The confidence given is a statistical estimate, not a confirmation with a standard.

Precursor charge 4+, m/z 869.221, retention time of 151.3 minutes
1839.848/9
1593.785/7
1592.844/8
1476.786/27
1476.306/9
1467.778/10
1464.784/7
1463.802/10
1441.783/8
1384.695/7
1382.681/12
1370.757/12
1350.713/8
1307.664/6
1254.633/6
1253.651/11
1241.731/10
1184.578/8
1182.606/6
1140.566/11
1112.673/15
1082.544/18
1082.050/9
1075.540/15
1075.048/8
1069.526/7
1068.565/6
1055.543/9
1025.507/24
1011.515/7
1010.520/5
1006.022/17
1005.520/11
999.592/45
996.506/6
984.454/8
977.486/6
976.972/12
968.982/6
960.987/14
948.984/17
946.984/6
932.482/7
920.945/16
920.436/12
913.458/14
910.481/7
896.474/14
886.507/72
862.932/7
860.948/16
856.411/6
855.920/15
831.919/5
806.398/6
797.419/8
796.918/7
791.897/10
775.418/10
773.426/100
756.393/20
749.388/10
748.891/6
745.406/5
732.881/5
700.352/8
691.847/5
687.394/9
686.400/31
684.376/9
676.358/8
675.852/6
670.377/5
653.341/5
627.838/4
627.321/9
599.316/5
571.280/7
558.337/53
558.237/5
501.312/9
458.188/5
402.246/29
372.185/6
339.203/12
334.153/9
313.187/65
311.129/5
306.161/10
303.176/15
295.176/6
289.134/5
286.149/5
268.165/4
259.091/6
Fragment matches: 259.091: internal EE, 286.149: y2-NH3, 295.176: b3-H2O, 303.176: y2, 313.187: b3, 339.203: internal PLQ, 372.185: internal SQGV, 402.246: y3, 458.188: internal EQAE, 501.312: y4, 558.337: y5, 686.400: y6, 756.393: y7-NH3, 773.426: y7, 886.507: y8, 999.592: y9, 1112.673: y10, 1241.731: y11, 1370.757: y12, 1441.783: y13, 1467.778: y27-NH3 2+
Possible sequences:
  NVVPLPLQSSADRDVALEQAEELLLSQGVVQR: 90%
Cleavages seen: 13 of 31 | Protein: Pyruvate kinase (pykA1, Q1LR38) | Observed mass: 3472.855 Da

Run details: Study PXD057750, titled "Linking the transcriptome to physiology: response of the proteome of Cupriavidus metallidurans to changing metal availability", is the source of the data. Organism: Cupriavidus metallidurans CH34. Recorded for this sample: medium: Tris-buffered mineral salt medium with sodium gluconate. Protease used: trypsin. Precursors were fragmented using HCD; instrument: Orbitrap Exploris 480.